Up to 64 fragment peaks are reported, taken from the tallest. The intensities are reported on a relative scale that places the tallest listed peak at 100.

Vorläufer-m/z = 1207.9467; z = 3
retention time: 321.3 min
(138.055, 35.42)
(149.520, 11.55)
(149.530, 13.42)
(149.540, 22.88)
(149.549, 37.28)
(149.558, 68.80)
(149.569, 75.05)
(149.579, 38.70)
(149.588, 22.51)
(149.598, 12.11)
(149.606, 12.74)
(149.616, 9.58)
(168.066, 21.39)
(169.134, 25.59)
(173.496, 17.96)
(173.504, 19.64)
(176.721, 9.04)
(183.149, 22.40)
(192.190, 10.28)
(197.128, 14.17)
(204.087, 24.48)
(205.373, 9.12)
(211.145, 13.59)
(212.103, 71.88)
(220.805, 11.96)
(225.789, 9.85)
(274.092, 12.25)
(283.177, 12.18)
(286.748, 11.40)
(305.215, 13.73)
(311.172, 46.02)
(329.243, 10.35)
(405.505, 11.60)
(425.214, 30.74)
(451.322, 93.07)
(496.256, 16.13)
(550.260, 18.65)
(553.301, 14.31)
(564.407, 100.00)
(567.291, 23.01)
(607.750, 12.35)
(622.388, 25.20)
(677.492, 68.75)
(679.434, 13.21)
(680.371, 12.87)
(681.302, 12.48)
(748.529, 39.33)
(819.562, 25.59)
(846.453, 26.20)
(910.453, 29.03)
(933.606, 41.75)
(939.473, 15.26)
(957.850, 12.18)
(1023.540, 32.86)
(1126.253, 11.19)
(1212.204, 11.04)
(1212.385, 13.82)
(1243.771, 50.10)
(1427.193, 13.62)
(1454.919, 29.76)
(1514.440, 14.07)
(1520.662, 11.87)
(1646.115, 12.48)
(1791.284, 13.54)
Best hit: [+304.2071]-TM[+15.9949]LEDLGMDDEGDDDPVPLPNVNAAILK[+304.2071]
Match confidence: probable, 90%
Modifications: a TMTpro tag on the N-terminus, oxidation on M2 and a TMTpro tag on K28
Error: +2.6 ppm
Matched intensity: 42%
Cleavages seen: 10 of 27
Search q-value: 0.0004
From protein: S-phase kinase-associated protein 1 (Skp1, Q9WTX5)
Position in protein: 29-56
Protein's organism: Mus musculus
Neutral mass: 3620.818 Da
Residues whose order the peaks leave open: T1-M2, L3-D5, G7-L19, P20-V22
Ions assigned: 451.32 = y1 +K[+304.2071], 564.41 = y2 +L, 677.49 = y3 +I, 748.53 = y4 +A, 819.56 = y5 +A, 933.61 = y6 +N, 1243.77 = y9 +PNV, 622.39 = y9^2+, 553.30 = b2 +[+304.2071]-TM[+15.9949], 910.45 = b5 +LED, 1023.54 = b6 +L, 846.45 = b5-64, 311.17 = internal PNV, 425.21 = internal PNVN, 496.26 = internal PNVNA, 567.29 = internal PNVNAA, 305.22 = whole tag

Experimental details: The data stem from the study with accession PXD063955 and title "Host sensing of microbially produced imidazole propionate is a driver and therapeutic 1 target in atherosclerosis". Sample origin: Mus musculus. Proteins were proteolysed with trypsin. Instrument: Orbitrap Fusion; fragmentation: HCD.